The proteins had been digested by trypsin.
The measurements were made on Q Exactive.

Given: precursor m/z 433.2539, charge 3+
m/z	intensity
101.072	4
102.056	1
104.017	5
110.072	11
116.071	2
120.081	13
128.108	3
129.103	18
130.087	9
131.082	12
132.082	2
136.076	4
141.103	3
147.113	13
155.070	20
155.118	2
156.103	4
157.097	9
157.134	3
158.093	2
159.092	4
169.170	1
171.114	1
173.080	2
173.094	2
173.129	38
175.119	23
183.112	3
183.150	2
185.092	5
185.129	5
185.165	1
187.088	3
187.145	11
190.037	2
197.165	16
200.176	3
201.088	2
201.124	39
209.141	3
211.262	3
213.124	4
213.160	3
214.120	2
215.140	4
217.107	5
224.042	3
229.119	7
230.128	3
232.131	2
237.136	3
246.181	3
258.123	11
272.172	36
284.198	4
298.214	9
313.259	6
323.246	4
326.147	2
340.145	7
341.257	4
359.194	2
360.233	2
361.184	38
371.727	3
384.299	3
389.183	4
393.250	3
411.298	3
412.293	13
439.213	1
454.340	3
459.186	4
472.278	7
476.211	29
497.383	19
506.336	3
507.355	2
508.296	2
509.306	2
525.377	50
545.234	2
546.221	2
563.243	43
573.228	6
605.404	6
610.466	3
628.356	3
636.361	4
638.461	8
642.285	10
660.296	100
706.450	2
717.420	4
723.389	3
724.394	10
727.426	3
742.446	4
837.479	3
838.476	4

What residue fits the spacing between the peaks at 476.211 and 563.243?
The gap is 87.032, which matches serine (S), residue mass 87.032.

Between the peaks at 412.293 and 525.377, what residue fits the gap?
Difference 113.084, in line with leucine or isoleucine (L/I) (residue mass 113.084).

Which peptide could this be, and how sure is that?
KVLAIIPSN(+0.98)GER
How sure: 99%

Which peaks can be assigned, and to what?
y1 175.119, y3 361.184, y4 476.211, y5 563.243, y6 660.296, b3 341.257, b4 412.293, b5 525.377, b6 638.461, y1-NH3 158.093, y4-NH3 459.186, y5-H2O 545.234, y5-NH3 546.221, y6-H2O 642.285, b3-H2O 323.246, a2 200.176, a3 313.259, a4 384.299, a5 497.383, a6 610.466, int. PS-CO 157.097, int. LA-CO 157.134, int. PS 185.092, int. LA 185.129, int. VL-CO 185.165, int. VL 213.160, int. VLA 284.198, int. LAI 298.214, int. LAII 411.298, immonium E 102.056

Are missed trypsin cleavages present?
The number of missed sites is 1: after K1.

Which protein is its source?
Cysteine synthase (cysK, P37887), residues 287 to 298.

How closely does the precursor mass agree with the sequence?
Error -0.2 ppm vs. calculated m/z 433.2540.

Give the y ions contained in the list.
y1, y3, y4, y5 and y6.